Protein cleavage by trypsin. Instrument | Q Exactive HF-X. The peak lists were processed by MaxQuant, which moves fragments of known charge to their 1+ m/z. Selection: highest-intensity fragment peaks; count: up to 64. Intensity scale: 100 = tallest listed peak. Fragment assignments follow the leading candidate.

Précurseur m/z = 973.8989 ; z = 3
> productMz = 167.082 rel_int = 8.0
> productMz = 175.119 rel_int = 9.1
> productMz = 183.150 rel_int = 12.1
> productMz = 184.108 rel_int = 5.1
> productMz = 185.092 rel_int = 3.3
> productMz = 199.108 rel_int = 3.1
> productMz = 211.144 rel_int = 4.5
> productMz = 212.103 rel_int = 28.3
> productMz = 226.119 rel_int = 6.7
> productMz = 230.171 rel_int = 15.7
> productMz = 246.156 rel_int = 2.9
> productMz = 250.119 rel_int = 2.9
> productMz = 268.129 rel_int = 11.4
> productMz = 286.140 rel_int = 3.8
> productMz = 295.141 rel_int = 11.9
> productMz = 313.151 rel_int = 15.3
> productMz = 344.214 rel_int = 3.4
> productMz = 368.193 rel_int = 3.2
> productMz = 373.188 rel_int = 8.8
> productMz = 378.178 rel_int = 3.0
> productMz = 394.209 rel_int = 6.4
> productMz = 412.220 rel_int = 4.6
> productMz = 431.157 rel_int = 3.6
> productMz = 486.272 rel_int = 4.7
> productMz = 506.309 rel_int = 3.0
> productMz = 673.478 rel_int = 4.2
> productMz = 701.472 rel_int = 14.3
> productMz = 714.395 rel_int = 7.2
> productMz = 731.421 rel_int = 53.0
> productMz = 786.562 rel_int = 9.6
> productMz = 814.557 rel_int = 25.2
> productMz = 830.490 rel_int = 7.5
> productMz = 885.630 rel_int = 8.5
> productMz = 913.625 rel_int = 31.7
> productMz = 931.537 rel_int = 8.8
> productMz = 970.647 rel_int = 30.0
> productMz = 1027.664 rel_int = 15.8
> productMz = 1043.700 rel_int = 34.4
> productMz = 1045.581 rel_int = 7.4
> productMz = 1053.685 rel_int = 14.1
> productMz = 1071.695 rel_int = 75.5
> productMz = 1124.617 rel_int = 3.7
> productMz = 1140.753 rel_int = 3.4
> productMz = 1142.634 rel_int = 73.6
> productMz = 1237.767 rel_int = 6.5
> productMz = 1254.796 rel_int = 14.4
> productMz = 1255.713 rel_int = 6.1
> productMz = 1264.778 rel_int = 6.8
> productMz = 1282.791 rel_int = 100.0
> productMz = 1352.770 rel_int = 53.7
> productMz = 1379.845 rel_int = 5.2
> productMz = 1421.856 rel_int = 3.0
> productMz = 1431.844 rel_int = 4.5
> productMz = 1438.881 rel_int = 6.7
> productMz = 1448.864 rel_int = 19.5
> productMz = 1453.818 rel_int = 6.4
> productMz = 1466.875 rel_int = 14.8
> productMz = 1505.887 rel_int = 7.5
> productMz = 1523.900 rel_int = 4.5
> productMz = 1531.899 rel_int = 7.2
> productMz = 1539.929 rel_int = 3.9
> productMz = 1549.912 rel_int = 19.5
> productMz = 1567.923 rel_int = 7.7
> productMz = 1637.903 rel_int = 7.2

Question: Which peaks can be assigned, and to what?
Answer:
* 167.082 = int PS-H2O
* 175.119 = y1
* 183.150 = int PL-CO
* 184.108 = int PN-CO
* 185.092 = int PS
* 199.108 = int TP
* 211.144 = int PL
* 212.103 = int PN
* 226.119 = int PQ
* 230.171 = whole tag
* 246.156 = y2
* 268.129 = int PST-H2O
* 286.140 = int PST
* 295.141 = int TPN-H2O
* 313.151 = int TPN
* 344.214 = b1
* 373.188 = int PQF
* 412.220 = int PNTV
* 486.272 = int PQFI
* 506.309 = y4
* 673.478 = a2
* 701.472 = b2
* 714.395 = y6-NH3
* 731.421 = y6
* 786.562 = a3
* 814.557 = b3
* 830.490 = y7
* 885.630 = a4
* 913.625 = b4
* 931.537 = y8
* 970.647 = b5
* 1043.700 = a6
* 1045.581 = y9
* 1053.685 = b6-H2O
* 1071.695 = b6
* 1124.617 = y10-H2O
* 1142.634 = y10
* 1254.796 = a8
* 1255.713 = y11
* 1264.778 = b8-H2O
* 1282.791 = b8
* 1352.770 = y12
* 1379.845 = b9
* 1438.881 = a10
* 1448.864 = b10-H2O
* 1453.818 = y13
* 1466.875 = b10
* 1539.929 = a11
* 1549.912 = b11-H2O
* 1567.923 = b11
* 1637.903 = y15

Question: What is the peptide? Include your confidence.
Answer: (+229.16)-NK(+229.16)LVGTPNPSTPLPNTVPQFIAR 99%

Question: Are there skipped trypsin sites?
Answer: Total missed: 1 (after K2).

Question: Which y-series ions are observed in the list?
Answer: y1, y2, y4, y6, y7, y8, y9, y10, y11, y12, y13 and y15.

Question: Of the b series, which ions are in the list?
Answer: b1, b2, b3, b4, b5, b6, b8, b9, b10 and b11.

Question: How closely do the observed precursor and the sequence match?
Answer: The theoretical m/z is 973.8989, which gives an error of 0.0 ppm.